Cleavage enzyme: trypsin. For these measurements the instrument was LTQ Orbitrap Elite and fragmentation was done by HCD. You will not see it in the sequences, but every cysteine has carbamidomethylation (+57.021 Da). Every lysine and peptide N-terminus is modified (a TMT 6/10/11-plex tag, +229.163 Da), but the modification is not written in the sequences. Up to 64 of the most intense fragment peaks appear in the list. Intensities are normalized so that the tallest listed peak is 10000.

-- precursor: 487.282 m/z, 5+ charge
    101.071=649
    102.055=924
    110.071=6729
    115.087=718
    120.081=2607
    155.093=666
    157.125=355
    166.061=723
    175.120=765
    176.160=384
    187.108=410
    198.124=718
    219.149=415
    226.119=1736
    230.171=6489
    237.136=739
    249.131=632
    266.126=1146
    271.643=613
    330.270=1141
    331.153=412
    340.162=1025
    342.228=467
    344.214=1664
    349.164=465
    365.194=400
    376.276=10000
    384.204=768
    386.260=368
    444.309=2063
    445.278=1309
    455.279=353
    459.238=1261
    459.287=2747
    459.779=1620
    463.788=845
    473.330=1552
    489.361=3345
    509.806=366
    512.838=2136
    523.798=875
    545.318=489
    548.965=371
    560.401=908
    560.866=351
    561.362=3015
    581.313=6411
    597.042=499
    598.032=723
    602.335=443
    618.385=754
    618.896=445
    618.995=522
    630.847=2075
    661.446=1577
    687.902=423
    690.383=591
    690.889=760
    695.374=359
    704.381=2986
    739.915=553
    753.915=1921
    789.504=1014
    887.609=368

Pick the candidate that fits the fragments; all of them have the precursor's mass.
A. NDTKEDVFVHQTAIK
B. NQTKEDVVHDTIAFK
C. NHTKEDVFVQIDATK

Option A.

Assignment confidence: 0.99
Ions assigned: Q immonium 101.071 | E immonium 102.055 | H immonium 110.071 | F immonium 120.081 | tag ion 230.171 | VH internal 237.136 | HQ internal 266.126 | b1 344.214 | VHQ internal 365.194 | y1 376.276 | FVH internal 384.204 | b2 459.238 | y6^2+ 463.788 | y2 489.361 | b5^2+ 523.798 | y3 560.401 | b6^2+ 581.313 | KED internal 602.335 | b7^2+ 630.847 | y4 661.446 | b8-H2O^2+ 695.374 | b8^2+ 704.381 | b9^2+ 753.915 | y5 789.504